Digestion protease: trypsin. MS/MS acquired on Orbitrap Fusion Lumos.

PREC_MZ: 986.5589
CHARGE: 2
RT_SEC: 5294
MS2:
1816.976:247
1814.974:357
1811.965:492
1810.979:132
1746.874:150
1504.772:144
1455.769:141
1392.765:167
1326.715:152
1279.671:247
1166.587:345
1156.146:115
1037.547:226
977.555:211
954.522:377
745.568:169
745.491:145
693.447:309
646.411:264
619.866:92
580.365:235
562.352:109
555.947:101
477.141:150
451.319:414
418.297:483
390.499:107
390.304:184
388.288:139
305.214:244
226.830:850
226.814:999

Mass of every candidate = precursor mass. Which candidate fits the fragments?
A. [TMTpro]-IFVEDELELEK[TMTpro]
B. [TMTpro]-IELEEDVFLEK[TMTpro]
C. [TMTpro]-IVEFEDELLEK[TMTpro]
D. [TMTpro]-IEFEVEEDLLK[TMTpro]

Select C ([TMTpro]-IVEFEDELLEK[TMTpro]). Matches (b and y ions) = 7 for A, 6 for B, 11 for C and 2 for D.

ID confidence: 0.99
Explained peaks:
m/z 451.319: y1
m/z 580.365: y2
m/z 693.447: y3
m/z 1326.715: y8
m/z 1455.769: y9
m/z 418.297: b1
m/z 646.411: b3
m/z 1037.547: b6
m/z 1166.587: b7
m/z 1279.671: b8
m/z 1392.765: b9
m/z 562.352: y2-H2O
m/z 390.304: a1
m/z 977.555: precursor-H2O 2+
m/z 305.214: whole tag